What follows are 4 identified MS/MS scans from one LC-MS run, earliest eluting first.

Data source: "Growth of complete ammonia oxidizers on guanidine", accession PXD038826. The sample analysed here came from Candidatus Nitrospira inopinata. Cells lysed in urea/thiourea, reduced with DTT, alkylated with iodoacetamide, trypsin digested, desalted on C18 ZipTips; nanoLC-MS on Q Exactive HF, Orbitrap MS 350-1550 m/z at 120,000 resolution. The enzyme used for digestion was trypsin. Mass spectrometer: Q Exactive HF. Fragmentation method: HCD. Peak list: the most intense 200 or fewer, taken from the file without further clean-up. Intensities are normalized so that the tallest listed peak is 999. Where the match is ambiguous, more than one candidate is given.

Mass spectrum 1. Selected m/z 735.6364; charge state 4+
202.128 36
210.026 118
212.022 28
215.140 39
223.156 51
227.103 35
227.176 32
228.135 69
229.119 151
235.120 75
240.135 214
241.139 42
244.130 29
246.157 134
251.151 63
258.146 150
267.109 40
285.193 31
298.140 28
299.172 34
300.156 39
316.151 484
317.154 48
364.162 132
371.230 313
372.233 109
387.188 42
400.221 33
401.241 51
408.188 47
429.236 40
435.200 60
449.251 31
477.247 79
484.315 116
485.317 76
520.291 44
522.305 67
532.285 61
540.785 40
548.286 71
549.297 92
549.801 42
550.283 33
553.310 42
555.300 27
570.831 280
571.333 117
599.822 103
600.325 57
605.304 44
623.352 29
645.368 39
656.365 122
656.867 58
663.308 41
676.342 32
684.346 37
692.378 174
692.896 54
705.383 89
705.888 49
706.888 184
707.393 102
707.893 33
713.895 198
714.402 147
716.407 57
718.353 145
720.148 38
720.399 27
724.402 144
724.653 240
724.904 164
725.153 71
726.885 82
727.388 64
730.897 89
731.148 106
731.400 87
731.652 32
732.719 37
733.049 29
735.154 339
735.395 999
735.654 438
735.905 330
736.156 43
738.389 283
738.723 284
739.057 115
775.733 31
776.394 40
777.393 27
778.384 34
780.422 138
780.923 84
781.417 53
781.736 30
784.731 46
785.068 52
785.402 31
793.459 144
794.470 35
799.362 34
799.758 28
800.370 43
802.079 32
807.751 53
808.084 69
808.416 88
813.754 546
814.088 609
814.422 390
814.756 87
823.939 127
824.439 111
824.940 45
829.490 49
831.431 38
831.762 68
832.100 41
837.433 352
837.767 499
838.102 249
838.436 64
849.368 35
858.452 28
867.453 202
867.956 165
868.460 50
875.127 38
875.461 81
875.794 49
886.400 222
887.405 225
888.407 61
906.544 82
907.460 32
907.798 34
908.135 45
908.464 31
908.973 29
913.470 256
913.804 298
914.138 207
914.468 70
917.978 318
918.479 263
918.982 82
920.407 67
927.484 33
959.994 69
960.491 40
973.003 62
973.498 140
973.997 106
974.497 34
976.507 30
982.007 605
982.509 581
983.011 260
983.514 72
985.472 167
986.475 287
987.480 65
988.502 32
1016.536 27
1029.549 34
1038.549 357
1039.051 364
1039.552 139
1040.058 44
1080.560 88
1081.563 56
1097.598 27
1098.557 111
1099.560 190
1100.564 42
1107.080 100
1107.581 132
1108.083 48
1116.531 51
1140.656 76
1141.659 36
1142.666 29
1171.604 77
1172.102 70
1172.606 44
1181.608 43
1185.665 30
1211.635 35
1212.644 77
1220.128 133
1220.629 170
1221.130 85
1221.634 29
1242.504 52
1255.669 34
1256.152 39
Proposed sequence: SLDIAPEHIQTSSFTITPQYRPSPPR picked at isotope +1 - 0.99
Peaks accounted for: 553.310 -> y5, 1097.598 -> y9, 549.297 -> y9^2, 599.822 -> y10^2, 400.221 -> y10^3, 656.365 -> y11^2, 706.888 -> y12^2, 780.422 -> y13^2, 823.939 -> y14^2, 867.453 -> y15^2, 917.978 -> y16^2, 982.007 -> y17^2, 1038.549 -> y18^2, 1107.080 -> y19^2, 738.389 -> y19^3, 1171.604 -> y20^2, 1220.128 -> y21^2, 813.754 -> y21^3, 837.433 -> y22^3, 875.127 -> y23^3, 913.470 -> y24^3, 316.151 -> b3, 429.236 -> b4, 976.507 -> b9, 1080.560 -> y9-NH3, 540.785 -> y9-NH3^2, 1181.608 -> y10-NH3, 858.452 -> y15-H2O^2, 973.003 -> y17-H2O^2, 973.498 -> y17-NH3^2, 1029.549 -> y18-H2O^2, 1098.557 -> y19-NH3^2, 298.140 -> b3-H2O, 401.241 -> a4, 215.140 -> int. TI, 223.156 -> int. HI-CO, 227.103 -> int. PE, 229.119 -> int. LD, 251.151 -> int. HI, 267.109 -> int. EH, 300.156 -> int. DIA, 364.162 -> int. PEH, 435.200 -> int. APEH, 477.247 -> int. PEHI, 605.304 -> int. PEHIQ, 317.154 -> b3 13C, 549.801 -> y9^2 13C, 600.325 -> y10^2 13C, 656.867 -> y11^2 13C, 707.393 -> y12^2 13C, 707.893 -> y12^2 13C2, 738.723 -> y19^3 13C, 739.057 -> y19^3 13C2, 780.923 -> y13^2 13C, 814.088 -> y21^3 13C, 814.422 -> y21^3 13C2, 814.756 -> y21^3 13C3, 824.439 -> y14^2 13C, 824.940 -> y14^2 13C2, 837.767 -> y22^3 13C, 838.102 -> y22^3 13C2, 838.436 -> y22^3 13C3, 867.956 -> y15^2 13C, 868.460 -> y15^2 13C2, 875.461 -> y23^3 13C, 875.794 -> y23^3 13C2, 913.804 -> y24^3 13C, 914.138 -> y24^3 13C2, 914.468 -> y24^3 13C3, 918.479 -> y16^2 13C, 918.982 -> y16^2 13C2, 973.997 -> y17-NH3^2 13C, 974.497 -> y17-NH3^2 13C2, 982.509 -> y17^2 13C, 983.011 -> y17^2 13C2, 983.514 -> y17^2 13C3, 1039.051 -> y18^2 13C, 1039.552 -> y18^2 13C2, 1040.058 -> y18^2 13C3, 1081.563 -> y9-NH3 13C, 1107.581 -> y19^2 13C, 1108.083 -> y19^2 13C2, 1172.102 -> y20^2 13C, 1172.606 -> y20^2 13C2, 1220.629 -> y21^2 13C, 1221.130 -> y21^2 13C2, 1221.634 -> y21^2 13C3

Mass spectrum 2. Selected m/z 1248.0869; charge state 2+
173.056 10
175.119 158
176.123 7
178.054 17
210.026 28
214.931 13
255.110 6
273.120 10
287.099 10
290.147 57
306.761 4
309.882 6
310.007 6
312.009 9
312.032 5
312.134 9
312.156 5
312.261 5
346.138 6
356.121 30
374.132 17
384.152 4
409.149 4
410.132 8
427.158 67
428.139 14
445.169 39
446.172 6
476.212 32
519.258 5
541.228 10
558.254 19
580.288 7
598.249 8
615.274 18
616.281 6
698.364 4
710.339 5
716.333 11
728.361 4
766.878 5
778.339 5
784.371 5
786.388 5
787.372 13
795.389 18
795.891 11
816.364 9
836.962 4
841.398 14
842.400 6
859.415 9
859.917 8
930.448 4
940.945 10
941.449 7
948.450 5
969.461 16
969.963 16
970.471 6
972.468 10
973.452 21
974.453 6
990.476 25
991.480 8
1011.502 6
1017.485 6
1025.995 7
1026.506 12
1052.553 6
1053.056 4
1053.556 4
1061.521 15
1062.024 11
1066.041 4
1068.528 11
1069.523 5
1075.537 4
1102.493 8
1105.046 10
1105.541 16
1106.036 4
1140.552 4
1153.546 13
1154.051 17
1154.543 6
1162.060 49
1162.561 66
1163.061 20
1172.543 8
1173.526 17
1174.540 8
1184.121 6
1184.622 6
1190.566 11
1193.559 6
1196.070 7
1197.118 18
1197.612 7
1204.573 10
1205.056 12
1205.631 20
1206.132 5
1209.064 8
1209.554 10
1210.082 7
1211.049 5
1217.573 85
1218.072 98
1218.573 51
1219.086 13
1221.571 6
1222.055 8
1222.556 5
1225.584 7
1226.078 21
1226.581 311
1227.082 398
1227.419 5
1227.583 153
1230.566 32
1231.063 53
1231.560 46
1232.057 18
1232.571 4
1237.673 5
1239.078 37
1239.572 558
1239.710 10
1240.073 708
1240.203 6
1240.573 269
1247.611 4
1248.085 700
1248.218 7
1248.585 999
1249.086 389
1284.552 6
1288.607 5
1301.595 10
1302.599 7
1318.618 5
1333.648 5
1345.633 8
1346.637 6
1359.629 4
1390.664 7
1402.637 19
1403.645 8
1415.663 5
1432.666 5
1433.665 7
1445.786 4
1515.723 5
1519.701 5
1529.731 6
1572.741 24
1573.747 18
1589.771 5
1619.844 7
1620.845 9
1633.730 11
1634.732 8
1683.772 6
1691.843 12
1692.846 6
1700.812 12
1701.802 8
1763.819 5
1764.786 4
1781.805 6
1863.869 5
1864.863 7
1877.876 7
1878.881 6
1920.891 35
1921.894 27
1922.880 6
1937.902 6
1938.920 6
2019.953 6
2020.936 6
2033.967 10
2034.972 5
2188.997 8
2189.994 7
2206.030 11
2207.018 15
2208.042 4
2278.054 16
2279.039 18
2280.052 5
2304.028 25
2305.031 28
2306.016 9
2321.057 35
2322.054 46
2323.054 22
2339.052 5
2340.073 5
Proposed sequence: (+43.01)-ENSAIGYQGLTQAEWATRGEDR - 0.90
Peaks accounted for: 175.119 -> y1, 290.147 -> y2, 476.212 -> y4, 990.476 -> y8, 1190.566 -> y10, 1318.618 -> y11, 710.339 -> y12^2, 766.878 -> y13^2, 1589.771 -> y14, 795.389 -> y14^2, 859.415 -> y15^2, 940.945 -> y16^2, 1937.902 -> y17, 969.461 -> y17^2, 1025.995 -> y18^2, 1061.521 -> y19^2, 1105.046 -> y20^2, 1162.060 -> y21^2, 173.056 -> b1, 287.099 -> b2, 374.132 -> b3, 445.169 -> b4, 558.254 -> b5, 615.274 -> b6, 778.339 -> b7, 1863.869 -> b17, 2019.953 -> b18, 2206.030 -> b20, 2321.057 -> b21, 273.120 -> y2-NH3, 716.333 -> y6-NH3, 786.388 -> y7-H2O, 787.372 -> y7-NH3, 972.468 -> y8-H2O, 973.452 -> y8-NH3, 1102.493 -> y9-NH3, 1172.543 -> y10-H2O, 1173.526 -> y10-NH3, 1301.595 -> y11-NH3, 1402.637 -> y12-NH3, 1515.723 -> y13-NH3, 1572.741 -> y14-NH3, 1700.812 -> y15-NH3, 1920.891 -> y17-NH3, 2033.967 -> y18-NH3, 1017.485 -> y18-NH3^2, 1153.546 -> y21-NH3^2, 356.121 -> b3-H2O, 427.158 -> b4-H2O, 428.139 -> b4-NH3, 541.228 -> b5-NH3, 598.249 -> b6-NH3, 1359.629 -> b13-NH3, 2188.997 -> b20-NH3, 2304.028 -> b21-NH3, 346.138 -> a3, 1239.078 -> precursor-H2O^2, 1239.572 -> precursor-NH3^2, 1248.085 -> precursor^2, 176.123 -> y1 13C, 446.172 -> b4 13C, 616.281 -> b6 13C, 795.891 -> y14^2 13C, 859.917 -> y15^2 13C, 941.449 -> y16^2 13C, 969.963 -> y17^2 13C, 970.471 -> y17^2 13C2, 974.453 -> y8-NH3 13C, 991.480 -> y8 13C, 1026.506 -> y18^2 13C, 1062.024 -> y19^2 13C, 1105.541 -> y20^2 13C, 1106.036 -> y20^2 13C2, 1154.051 -> y21-NH3^2 13C, 1154.543 -> y21-NH3^2 13C2, 1162.561 -> y21^2 13C, 1163.061 -> y21^2 13C2, 1174.540 -> y10-NH3 13C, 1240.073 -> precursor-NH3^2 13C, 1240.573 -> precursor-NH3^2 13C2, 1248.585 -> precursor^2 13C, 1249.086 -> precursor^2 13C2, 1302.599 -> y11-NH3 13C, 1403.645 -> y12-NH3 13C, 1573.747 -> y14-NH3 13C, 1701.802 -> y15-NH3 13C, 1864.863 -> b17 13C, 1921.894 -> y17-NH3 13C, 1938.920 -> y17 13C, 2034.972 -> y18-NH3 13C, 2189.994 -> b20-NH3 13C, 2207.018 -> b20 13C, 2305.031 -> b21-NH3 13C, 2306.016 -> b21-NH3 13C2, 2322.054 -> b21 13C, 2323.054 -> b21 13C2

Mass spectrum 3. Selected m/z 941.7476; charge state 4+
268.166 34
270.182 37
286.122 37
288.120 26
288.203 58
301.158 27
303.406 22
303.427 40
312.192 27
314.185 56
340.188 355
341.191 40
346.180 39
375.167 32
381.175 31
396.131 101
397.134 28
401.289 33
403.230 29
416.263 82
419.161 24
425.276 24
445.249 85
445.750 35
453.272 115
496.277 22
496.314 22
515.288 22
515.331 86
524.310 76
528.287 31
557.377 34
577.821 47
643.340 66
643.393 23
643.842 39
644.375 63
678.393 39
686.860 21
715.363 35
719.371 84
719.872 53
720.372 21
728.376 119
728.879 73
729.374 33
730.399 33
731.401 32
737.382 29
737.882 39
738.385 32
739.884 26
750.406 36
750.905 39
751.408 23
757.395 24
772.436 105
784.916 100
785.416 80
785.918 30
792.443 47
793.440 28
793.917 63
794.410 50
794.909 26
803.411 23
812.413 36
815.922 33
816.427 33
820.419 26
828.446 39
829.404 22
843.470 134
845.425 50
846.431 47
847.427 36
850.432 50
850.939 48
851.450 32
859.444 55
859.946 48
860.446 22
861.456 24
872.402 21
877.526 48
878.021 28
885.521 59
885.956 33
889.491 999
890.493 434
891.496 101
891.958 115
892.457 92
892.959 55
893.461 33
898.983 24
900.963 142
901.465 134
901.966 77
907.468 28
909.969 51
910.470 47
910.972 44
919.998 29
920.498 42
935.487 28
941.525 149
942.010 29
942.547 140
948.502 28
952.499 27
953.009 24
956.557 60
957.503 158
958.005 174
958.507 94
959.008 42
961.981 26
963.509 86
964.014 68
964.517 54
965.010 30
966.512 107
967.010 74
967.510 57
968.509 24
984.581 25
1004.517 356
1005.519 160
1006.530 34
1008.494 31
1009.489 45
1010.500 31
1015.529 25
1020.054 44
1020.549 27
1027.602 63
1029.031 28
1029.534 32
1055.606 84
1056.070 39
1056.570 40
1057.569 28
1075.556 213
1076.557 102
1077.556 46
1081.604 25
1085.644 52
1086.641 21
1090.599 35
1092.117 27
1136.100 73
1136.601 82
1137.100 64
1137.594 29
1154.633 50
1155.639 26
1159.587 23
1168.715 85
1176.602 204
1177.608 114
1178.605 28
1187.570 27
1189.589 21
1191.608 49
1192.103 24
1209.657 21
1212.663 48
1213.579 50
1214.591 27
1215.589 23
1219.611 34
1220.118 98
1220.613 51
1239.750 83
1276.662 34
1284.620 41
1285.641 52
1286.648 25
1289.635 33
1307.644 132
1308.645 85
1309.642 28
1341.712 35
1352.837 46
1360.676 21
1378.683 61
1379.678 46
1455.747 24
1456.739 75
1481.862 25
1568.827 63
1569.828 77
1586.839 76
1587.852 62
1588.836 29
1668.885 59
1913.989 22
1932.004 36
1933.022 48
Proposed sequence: TLMPGLIDAHTHIVMSTIPLELAMTADPNYVQLR picked at isotope +2 - 0.99
Peaks accounted for: 288.203 -> y2, 416.263 -> y3, 515.331 -> y4, 678.393 -> y5, 792.443 -> y6, 889.491 -> y7, 445.249 -> y7^2, 1004.517 -> y8, 1075.556 -> y9, 1176.602 -> y10, 1307.644 -> y11, 1378.683 -> y12, 346.180 -> b3, 750.406 -> b14^2, 815.922 -> b15^2, 859.444 -> b16^2, 909.969 -> b17^2, 1932.004 -> b18, 966.512 -> b18^2, 1136.100 -> b21^2, 1289.635 -> y11-H2O, 1360.676 -> y12-H2O, 737.382 -> y13-H2O^2, 907.468 -> y16-NH3^2, 963.509 -> y17-H2O^2, 850.432 -> b16-H2O^2, 900.963 -> b17-H2O^2, 1913.989 -> b18-H2O, 957.503 -> b18-H2O^2, 268.166 -> int. PGL, 286.122 -> int. MPG, 288.120 -> int. TAD, 312.192 -> int. TIP, 340.188 -> int. PLE, 375.167 -> int. PNY, 419.161 -> int. MTAD, 425.276 -> int. TIPL, 453.272 -> int. IPLE, 496.277 -> int. PGLID, 524.310 -> int. PLELA, 341.191 -> int. PLE 13C, 445.750 -> y7^2 13C, 737.882 -> y13-H2O^2 13C, 738.385 -> y13-H2O^2 13C2, 750.905 -> b14^2 13C, 751.408 -> b14^2 13C2, 793.440 -> y6 13C, 816.427 -> b15^2 13C, 850.939 -> b16-H2O^2 13C, 859.946 -> b16^2 13C, 860.446 -> b16^2 13C2, 890.493 -> y7 13C, 891.496 -> y7 13C2, 901.465 -> b17-H2O^2 13C, 901.966 -> b17-H2O^2 13C2, 910.470 -> b17^2 13C, 910.972 -> b17^2 13C2, 958.005 -> b18-H2O^2 13C, 958.507 -> b18-H2O^2 13C2, 959.008 -> b18-H2O^2 13C3, 964.014 -> y17-H2O^2 13C, 964.517 -> y17-H2O^2 13C2, 965.010 -> y17-H2O^2 13C3, 967.010 -> b18^2 13C, 967.510 -> b18^2 13C2, 1005.519 -> y8 13C, 1006.530 -> y8 13C2, 1076.557 -> y9 13C, 1077.556 -> y9 13C2, 1136.601 -> b21^2 13C, 1137.100 -> b21^2 13C2, 1137.594 -> b21^2 13C3, 1177.608 -> y10 13C, 1178.605 -> y10 13C2, 1308.645 -> y11 13C, 1309.642 -> y11 13C2, 1379.678 -> y12 13C, 1933.022 -> b18 13C

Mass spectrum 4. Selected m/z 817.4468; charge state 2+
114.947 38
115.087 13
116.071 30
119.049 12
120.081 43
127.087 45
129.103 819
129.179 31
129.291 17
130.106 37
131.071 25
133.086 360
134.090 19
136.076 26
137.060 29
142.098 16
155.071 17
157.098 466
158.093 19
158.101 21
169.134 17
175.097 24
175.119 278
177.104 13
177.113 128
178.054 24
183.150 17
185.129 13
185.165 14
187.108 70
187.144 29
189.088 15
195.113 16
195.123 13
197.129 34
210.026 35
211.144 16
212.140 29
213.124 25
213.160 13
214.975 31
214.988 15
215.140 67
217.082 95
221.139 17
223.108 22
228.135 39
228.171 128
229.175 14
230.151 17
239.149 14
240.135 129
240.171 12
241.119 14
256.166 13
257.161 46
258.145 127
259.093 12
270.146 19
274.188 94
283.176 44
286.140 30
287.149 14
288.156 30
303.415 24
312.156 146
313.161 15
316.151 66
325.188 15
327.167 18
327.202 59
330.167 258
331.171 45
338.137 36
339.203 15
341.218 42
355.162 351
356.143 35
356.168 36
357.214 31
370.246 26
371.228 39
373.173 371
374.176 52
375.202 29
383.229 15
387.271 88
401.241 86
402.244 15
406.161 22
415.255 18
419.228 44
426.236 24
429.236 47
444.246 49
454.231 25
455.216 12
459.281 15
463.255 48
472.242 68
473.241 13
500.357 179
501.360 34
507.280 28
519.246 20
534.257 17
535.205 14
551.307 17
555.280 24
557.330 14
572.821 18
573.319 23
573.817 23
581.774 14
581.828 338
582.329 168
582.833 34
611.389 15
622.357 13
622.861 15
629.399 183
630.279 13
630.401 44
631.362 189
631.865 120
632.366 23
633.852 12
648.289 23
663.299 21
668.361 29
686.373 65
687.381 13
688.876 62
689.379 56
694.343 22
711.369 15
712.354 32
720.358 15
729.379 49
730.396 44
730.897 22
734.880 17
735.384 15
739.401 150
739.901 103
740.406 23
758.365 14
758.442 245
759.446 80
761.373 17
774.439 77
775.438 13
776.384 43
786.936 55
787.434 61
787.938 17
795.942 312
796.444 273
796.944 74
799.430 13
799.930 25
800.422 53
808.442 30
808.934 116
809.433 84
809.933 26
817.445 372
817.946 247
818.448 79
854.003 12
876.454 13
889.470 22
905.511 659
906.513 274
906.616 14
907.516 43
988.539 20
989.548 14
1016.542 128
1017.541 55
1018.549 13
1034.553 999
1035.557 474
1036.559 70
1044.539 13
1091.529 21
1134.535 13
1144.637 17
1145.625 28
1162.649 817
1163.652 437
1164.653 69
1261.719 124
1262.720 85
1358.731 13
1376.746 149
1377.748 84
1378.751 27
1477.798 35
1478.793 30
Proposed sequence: (+43.01)-LTDVKEFEELIVR - 0.90
Peaks accounted for: 175.119 -> y1, 274.188 -> y2, 387.271 -> y3, 500.357 -> y4, 629.399 -> y5, 758.442 -> y6, 905.511 -> y7, 1034.553 -> y8, 1162.649 -> y9, 581.828 -> y9^2, 1261.719 -> y10, 631.362 -> y10^2, 1376.746 -> y11, 688.876 -> y11^2, 1477.798 -> y12, 739.401 -> y12^2, 157.098 -> b1, 258.145 -> b2, 373.173 -> b3, 472.242 -> b4, 729.379 -> b6, 876.454 -> b7, 1134.535 -> b9, 730.396 -> b12^2, 158.093 -> y1-NH3, 257.161 -> y2-NH3, 370.246 -> y3-NH3, 611.389 -> y5-H2O, 1016.542 -> y8-H2O, 1144.637 -> y9-H2O, 1145.625 -> y9-NH3, 572.821 -> y9-H2O^2, 573.319 -> y9-NH3^2, 622.357 -> y10-H2O^2, 1358.731 -> y11-H2O, 240.135 -> b2-H2O, 355.162 -> b3-H2O, 454.231 -> b4-H2O, 711.369 -> b6-H2O, 712.354 -> b6-NH3, 129.103 -> a1, 230.151 -> a2, 444.246 -> a4, 808.442 -> precursor-H2O^2, 808.934 -> precursor-NH3^2, 817.445 -> precursor^2, 185.165 -> int. IV-CO, 189.088 -> int. TD-CO, 213.160 -> int. IV, 217.082 -> int. TD, 228.171 -> int. VK, 259.093 -> int. EE, 316.151 -> int. TDV, 339.203 -> int. VKE-H2O, 357.214 -> int. VKE, 406.161 -> int. EFE, 519.246 -> int. FEEL, 534.257 -> int. KEFE, 535.205 -> int. EFEE, 120.081 -> immonium F, 130.106 -> a1 13C, 158.101 -> b1 13C, 229.175 -> int. VK 13C, 356.168 -> b3-H2O 13C, 374.176 -> b3 13C, 473.241 -> b4 13C, 501.360 -> y4 13C, 573.817 -> y9-NH3^2 13C, 582.329 -> y9^2 13C, 582.833 -> y9^2 13C2, 622.861 -> y10-H2O^2 13C, 630.401 -> y5 13C, 631.865 -> y10^2 13C, 632.366 -> y10^2 13C2, 689.379 -> y11^2 13C, 730.897 -> b12^2 13C, 739.901 -> y12^2 13C, 740.406 -> y12^2 13C2, 759.446 -> y6 13C, 809.433 -> precursor-NH3^2 13C, 809.933 -> precursor-NH3^2 13C2, 817.946 -> precursor^2 13C, 818.448 -> precursor^2 13C2, 906.513 -> y7 13C, 907.516 -> y7 13C2, 1017.541 -> y8-H2O 13C, 1018.549 -> y8-H2O 13C2, 1035.557 -> y8 13C, 1036.559 -> y8 13C2, 1163.652 -> y9 13C, 1164.653 -> y9 13C2, 1262.720 -> y10 13C, 1377.748 -> y11 13C, 1378.751 -> y11 13C2, 1478.793 -> y12 13C